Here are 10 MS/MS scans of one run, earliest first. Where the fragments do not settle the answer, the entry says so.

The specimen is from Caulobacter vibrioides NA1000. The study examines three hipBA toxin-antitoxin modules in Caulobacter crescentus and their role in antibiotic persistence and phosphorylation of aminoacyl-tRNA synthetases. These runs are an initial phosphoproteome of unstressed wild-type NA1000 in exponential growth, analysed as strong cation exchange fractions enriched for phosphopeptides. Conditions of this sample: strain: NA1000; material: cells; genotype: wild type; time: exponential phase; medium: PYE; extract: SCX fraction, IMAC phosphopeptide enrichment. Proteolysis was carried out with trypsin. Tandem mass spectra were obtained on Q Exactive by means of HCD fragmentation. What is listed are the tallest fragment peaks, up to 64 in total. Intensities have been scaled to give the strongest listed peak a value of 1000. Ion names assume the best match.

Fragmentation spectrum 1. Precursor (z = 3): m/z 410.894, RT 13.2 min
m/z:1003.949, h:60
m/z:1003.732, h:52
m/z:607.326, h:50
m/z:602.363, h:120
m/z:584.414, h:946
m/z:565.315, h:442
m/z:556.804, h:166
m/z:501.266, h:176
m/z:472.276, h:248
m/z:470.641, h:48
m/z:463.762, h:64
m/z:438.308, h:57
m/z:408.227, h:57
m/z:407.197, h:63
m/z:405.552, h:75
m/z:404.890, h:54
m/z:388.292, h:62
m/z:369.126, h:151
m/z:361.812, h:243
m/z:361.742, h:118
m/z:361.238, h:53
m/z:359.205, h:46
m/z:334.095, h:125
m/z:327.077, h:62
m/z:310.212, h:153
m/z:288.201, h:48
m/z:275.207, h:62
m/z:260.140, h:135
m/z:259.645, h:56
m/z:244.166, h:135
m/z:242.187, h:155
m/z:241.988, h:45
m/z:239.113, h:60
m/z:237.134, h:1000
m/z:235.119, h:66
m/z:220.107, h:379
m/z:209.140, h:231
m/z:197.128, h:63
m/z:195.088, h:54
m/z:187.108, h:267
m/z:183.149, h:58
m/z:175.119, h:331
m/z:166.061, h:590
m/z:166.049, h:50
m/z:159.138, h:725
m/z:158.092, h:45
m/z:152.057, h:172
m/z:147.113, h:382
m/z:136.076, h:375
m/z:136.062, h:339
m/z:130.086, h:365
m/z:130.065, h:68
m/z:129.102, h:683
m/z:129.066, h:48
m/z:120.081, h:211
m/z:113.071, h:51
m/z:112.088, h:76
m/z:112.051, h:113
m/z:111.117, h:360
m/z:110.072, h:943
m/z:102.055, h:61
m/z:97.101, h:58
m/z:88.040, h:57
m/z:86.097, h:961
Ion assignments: 86.097 immonium L/I | 88.040 immonium D | 112.088 immonium R-NH3 | 129.102 y1-H2O | 130.086 y1-NH3 | 147.113 y1 | 242.187 y2-H2O | 260.140 a2 | 404.890 precursor-H2O³⁺ | 463.762 y8-NH3²⁺ | 472.276 y8²⁺ | 556.804 y9-NH3²⁺ | 565.315 y9²⁺ | 602.363 y5
Suggested sequence: TWRGQADRIK
Confidence: 0.95
Runners-up: none found

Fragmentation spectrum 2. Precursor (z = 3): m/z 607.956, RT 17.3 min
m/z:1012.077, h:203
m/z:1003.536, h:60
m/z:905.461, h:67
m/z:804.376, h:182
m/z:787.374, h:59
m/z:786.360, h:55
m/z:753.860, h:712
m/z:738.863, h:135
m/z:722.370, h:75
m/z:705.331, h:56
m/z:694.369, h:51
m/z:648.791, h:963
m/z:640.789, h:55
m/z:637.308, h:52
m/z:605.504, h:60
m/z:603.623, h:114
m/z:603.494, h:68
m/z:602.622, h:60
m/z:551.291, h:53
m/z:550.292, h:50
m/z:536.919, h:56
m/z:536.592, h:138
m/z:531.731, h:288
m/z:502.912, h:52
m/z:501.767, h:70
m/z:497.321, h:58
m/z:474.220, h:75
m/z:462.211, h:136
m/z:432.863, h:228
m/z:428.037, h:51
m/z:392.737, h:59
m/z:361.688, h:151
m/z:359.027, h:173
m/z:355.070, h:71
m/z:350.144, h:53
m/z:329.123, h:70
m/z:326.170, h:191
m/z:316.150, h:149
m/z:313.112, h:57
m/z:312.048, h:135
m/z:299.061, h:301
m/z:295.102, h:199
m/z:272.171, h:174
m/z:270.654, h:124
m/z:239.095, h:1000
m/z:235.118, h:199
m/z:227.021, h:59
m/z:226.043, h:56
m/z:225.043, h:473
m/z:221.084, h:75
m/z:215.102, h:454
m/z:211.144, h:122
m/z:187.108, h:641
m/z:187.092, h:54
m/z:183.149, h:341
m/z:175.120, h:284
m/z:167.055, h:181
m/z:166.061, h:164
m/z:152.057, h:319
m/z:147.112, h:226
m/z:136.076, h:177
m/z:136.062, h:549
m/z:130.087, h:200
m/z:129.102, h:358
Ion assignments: none made
Suggested sequence: none found

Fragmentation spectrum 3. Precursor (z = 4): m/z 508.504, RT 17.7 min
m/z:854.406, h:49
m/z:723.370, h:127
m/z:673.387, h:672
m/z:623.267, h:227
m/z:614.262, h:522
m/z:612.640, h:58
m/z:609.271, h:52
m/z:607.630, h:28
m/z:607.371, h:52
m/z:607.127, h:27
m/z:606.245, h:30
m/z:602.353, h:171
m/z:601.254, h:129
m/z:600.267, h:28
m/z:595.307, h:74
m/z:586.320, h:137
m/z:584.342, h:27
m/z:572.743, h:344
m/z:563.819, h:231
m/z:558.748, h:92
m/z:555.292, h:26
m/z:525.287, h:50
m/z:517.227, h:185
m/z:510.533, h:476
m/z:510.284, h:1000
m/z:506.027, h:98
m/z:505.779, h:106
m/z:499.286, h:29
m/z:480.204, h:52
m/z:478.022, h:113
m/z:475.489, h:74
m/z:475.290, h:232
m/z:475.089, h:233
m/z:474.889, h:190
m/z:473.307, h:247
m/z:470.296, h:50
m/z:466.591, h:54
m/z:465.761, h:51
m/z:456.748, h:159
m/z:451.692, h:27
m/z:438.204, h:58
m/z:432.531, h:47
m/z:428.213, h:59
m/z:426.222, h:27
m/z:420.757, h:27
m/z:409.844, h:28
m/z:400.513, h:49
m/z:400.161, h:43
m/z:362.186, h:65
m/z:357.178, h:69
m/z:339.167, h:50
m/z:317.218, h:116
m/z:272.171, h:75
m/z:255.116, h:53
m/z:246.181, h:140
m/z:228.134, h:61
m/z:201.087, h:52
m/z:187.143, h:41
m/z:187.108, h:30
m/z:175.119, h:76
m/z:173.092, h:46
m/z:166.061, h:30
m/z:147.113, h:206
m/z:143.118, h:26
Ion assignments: none made
Suggested sequence: none found

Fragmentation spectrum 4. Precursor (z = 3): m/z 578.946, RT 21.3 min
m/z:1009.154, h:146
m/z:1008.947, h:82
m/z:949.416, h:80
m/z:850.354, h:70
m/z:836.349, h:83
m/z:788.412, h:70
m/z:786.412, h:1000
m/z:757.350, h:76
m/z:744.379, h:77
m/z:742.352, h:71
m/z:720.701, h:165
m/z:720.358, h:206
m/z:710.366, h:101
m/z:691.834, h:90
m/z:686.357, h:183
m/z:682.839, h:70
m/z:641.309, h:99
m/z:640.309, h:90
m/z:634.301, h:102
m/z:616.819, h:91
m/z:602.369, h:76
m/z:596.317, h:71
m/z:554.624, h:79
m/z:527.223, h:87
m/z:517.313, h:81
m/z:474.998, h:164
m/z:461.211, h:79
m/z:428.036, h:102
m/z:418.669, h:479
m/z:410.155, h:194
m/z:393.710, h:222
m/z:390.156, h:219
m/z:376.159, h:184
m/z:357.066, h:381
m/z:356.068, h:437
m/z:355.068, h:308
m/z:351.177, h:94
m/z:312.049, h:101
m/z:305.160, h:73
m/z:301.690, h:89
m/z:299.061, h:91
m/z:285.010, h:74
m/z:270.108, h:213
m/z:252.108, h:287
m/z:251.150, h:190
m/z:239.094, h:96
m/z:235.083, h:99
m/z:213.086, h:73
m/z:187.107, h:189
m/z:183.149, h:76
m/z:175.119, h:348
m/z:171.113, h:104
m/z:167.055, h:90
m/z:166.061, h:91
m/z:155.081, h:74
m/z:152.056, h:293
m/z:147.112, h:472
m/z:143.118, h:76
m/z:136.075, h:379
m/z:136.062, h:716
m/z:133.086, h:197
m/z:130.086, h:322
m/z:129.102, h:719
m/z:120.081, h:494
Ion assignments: none made
Suggested sequence: unassigned

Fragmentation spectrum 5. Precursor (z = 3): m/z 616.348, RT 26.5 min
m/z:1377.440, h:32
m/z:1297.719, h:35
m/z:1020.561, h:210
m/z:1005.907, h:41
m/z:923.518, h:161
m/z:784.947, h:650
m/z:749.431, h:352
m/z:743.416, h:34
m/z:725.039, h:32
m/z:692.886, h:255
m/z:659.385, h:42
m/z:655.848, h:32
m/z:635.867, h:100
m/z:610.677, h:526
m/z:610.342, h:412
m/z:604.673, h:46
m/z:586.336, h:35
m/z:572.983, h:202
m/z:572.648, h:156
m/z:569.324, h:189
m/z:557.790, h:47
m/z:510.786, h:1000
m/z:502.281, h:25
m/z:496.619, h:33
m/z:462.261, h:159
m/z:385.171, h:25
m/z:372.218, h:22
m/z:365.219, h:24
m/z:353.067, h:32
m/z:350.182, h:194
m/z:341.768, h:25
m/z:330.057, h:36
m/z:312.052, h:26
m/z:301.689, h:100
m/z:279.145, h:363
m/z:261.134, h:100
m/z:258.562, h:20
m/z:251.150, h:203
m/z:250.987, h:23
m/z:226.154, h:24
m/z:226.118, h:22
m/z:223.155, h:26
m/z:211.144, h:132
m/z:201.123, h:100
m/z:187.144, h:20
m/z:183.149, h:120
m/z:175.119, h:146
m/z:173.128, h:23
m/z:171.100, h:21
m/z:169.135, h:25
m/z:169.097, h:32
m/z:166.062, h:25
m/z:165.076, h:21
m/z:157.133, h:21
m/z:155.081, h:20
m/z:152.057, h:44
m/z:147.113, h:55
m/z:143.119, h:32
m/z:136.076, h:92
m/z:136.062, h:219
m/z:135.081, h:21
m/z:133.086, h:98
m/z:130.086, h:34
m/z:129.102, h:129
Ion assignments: none made
Suggested sequence: no peptide assigned

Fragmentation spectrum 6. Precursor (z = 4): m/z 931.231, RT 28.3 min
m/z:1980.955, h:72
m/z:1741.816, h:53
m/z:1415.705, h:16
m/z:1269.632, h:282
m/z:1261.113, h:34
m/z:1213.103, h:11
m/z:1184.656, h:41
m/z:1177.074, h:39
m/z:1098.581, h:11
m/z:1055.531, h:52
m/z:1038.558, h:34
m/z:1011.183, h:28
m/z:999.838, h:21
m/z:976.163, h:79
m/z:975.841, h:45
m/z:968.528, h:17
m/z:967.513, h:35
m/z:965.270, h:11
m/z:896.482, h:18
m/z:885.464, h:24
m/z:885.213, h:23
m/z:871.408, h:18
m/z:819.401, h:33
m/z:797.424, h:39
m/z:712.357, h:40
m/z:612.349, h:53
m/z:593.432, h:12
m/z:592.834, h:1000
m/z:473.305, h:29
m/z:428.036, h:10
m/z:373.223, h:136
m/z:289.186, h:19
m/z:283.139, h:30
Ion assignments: 283.139 b3 | 289.186 y3 | 373.223 int PFK | 473.305 y5 | 592.834 y11²⁺ | 612.349 int PFKPAA | 712.357 int PRIETD | 797.424 b8 | 1055.531 y29³⁺ | 1184.656 y11 | 1261.113 b23-NH3²⁺ | 1269.632 b23²⁺
Suggested sequence: NAPFKPAAPPEWNLADLYVGRDDPRIETDLAAAK
Confidence: 0.60
Runners-up: something unlisted (0.40)

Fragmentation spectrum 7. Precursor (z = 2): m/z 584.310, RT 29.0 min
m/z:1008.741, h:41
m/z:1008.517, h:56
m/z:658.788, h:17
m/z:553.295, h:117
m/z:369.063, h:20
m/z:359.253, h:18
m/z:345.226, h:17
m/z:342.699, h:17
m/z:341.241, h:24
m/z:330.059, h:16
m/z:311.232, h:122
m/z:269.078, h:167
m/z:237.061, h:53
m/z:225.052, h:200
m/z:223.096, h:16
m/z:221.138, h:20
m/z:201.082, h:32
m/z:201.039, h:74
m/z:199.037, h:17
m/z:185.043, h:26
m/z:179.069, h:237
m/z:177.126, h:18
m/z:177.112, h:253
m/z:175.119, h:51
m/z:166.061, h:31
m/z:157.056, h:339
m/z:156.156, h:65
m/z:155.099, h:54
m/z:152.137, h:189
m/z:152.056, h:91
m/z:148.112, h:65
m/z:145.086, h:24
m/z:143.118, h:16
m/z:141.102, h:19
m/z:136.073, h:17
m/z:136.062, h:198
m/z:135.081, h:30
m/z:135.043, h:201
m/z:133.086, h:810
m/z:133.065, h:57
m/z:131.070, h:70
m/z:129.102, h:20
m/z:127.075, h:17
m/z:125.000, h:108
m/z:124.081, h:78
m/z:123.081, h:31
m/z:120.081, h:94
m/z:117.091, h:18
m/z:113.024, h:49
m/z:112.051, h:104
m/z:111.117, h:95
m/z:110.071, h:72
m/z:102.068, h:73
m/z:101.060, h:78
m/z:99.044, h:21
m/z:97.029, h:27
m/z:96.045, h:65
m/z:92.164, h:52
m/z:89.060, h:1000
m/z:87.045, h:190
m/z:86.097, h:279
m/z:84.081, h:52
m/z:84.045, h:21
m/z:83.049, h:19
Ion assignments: none made
Suggested sequence: unknown

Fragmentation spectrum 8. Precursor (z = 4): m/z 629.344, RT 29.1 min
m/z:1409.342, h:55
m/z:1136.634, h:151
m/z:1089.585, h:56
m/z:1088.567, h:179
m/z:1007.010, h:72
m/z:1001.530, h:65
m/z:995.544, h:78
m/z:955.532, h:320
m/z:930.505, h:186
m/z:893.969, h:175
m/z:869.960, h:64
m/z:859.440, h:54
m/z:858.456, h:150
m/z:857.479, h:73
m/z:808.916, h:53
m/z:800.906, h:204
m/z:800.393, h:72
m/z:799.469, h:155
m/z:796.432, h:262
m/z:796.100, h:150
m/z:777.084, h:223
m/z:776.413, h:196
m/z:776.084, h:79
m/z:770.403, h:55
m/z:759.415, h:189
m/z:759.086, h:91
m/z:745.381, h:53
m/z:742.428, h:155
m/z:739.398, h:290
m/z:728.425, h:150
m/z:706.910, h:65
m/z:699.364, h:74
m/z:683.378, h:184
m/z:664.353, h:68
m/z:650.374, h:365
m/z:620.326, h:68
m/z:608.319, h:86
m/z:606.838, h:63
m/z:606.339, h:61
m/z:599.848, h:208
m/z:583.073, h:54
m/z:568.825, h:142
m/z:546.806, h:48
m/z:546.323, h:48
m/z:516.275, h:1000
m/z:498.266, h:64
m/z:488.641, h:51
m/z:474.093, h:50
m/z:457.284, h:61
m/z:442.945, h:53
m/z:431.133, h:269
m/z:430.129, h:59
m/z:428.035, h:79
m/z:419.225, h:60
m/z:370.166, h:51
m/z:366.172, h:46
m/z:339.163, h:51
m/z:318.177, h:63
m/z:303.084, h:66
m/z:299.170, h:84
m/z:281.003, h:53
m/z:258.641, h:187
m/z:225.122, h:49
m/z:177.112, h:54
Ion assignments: 258.641 y6²⁺ | 299.170 b3 | 318.177 y4 | 419.225 y5 | 498.266 y6-H2O | 516.275 y6 | 728.425 y8 | 739.398 y23³⁺ | 759.415 b8-NH3 | 796.432 y17-H2O²⁺ | 799.469 y9 | 858.456 b17²⁺ | 869.960 y18²⁺ | 893.969 b18²⁺ | 930.505 y10 | 1001.530 y11 | 1088.567 y12
Suggested sequence: GLQAGVIHELLTGHSAMAVLPTGGGK
Confidence: 0.90
Runners-up: none found

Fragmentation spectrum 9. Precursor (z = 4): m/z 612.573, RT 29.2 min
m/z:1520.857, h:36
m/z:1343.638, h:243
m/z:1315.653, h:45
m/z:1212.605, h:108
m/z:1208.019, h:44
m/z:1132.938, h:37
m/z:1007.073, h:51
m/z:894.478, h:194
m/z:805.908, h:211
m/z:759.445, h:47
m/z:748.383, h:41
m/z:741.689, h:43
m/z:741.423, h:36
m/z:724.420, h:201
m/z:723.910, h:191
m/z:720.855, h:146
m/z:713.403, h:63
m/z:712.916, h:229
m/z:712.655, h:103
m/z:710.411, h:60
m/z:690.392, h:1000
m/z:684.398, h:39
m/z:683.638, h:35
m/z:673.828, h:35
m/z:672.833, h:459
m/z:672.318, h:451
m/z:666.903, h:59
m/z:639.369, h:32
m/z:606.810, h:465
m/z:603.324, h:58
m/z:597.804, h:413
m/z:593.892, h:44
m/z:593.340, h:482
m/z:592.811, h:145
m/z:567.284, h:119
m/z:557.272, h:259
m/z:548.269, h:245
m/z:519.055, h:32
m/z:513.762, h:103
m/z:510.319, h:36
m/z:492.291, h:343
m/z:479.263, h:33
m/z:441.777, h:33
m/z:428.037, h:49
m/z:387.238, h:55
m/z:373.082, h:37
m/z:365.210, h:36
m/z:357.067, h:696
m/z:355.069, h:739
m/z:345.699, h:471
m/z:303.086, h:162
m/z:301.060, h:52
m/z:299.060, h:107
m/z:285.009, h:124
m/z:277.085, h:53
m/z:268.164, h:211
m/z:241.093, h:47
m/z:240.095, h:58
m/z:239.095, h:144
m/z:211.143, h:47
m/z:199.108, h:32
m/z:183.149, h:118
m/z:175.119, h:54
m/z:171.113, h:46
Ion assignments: 171.113 b2 | 175.119 y1 | 183.149 int PL-CO | 199.108 int PT | 211.143 int PL | 268.164 int PLG | 345.699 y6²⁺ | 492.291 y4 | 513.762 b9²⁺ | 548.269 b10-H2O²⁺ | 557.272 b10²⁺ | 593.340 y5 | 597.804 b11-H2O²⁺ | 606.810 b11²⁺ | 672.318 b12²⁺ | 690.392 y6 | 720.855 b13²⁺ | 805.908 b15²⁺ | 894.478 y8 | 1212.605 b11 | 1315.653 a12 | 1343.638 b12
Suggested sequence: AVANYRHDVSVMPLGFPTGFLR
Confidence: 0.99
Runners-up: none found

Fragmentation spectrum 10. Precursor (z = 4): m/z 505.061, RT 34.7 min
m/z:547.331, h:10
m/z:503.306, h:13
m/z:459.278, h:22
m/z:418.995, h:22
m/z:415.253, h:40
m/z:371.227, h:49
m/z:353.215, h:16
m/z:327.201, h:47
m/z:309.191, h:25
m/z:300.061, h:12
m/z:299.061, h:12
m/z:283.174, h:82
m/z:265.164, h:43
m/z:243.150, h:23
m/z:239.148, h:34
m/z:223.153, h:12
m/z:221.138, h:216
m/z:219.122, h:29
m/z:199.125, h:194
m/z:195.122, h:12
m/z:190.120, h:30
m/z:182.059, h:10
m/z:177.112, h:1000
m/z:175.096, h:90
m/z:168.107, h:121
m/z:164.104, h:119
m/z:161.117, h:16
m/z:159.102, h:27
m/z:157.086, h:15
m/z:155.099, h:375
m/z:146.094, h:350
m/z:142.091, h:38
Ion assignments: none made
Suggested sequence: unidentified